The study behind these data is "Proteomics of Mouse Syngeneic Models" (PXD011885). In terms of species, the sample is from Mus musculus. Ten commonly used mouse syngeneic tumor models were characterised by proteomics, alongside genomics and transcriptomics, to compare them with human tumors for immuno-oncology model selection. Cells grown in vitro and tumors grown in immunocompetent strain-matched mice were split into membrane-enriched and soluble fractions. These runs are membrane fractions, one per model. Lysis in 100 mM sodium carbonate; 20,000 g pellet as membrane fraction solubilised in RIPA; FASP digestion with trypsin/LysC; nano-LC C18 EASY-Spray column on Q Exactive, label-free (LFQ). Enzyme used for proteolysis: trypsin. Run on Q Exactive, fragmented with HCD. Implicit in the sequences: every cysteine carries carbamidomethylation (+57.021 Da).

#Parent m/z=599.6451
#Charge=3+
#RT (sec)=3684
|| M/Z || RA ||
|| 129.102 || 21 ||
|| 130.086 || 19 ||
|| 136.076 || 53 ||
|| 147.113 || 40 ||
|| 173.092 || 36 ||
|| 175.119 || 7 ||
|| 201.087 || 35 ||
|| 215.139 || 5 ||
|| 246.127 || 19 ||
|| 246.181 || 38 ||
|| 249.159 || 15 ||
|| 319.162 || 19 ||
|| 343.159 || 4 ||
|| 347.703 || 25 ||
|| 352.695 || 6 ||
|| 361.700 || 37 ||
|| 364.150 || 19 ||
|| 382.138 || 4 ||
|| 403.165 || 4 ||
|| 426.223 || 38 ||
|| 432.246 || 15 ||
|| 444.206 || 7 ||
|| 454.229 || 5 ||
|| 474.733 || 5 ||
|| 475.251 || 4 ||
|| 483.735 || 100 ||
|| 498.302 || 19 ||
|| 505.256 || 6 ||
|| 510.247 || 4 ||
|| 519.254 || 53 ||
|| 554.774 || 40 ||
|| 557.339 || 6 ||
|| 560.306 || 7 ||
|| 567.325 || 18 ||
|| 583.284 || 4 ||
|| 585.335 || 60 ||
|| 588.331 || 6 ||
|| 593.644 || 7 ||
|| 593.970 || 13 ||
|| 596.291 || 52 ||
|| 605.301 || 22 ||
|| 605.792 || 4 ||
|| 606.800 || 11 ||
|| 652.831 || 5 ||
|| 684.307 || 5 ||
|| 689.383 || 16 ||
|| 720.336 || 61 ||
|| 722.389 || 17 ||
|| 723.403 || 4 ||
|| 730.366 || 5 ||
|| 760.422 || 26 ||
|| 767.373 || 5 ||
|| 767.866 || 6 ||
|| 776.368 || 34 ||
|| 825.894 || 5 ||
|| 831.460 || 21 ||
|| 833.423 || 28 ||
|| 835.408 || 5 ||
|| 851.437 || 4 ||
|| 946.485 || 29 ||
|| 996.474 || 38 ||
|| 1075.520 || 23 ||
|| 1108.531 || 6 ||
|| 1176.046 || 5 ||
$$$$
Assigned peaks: 129.102 = y1-H2O | 130.086 = y1-NH3 | 147.113 = y1 | 173.092 = internal-AT | 215.139 = internal-TL | 246.181 = y2 | 343.159 = internal-LND | 352.695 = b6-H2O^2 | 361.700 = b6^2 | 382.138 = internal-HED | 426.223 = b7^2 | 444.206 = internal-TLND | 474.733 = b8-H2O^2 | 475.251 = y4 | 483.735 = b8^2 | 498.302 = b4 | 510.247 = b9-H2O^2 | 519.254 = b9^2 | 554.774 = b10^2 | 557.339 = a5 | 567.325 = b5-H2O | 585.335 = b5 | 588.331 = y5 | 593.644 = precursor-H2O^3 | 593.970 = precursor-NH3^3 | 596.291 = b11-H2O^2 | 605.301 = b11^2 | 606.800 = y11^2 | 652.831 = b12-H2O^2 | 689.383 = y6 | 722.389 = b6 | 760.422 = y7 | 767.373 = b14-H2O^2 | 767.866 = b14-NH3^2 | 776.368 = b14^2 | 825.894 = b15^2 | 831.460 = y8 | 833.423 = b7-H2O | 851.437 = b7 | 946.485 = y9 | 1075.520 = y10 | 1108.531 = b10
Best match: RDLLSHEDAATLNDVK
Est. probability: 99%
Formula: C75H125N23O28; Bond coverage: 11 of 15; Observed mass: 1795.913 Da; Order not fixed by the main ion series: R1-L4, N13-D14
Another precursor seems to contribute: AEYLCQIGDK [z=2] - 201.087 = b2 | 319.162 = y3 | 364.150 = b3 | 432.246 = y4 | 560.306 = y5 | 720.336 = y6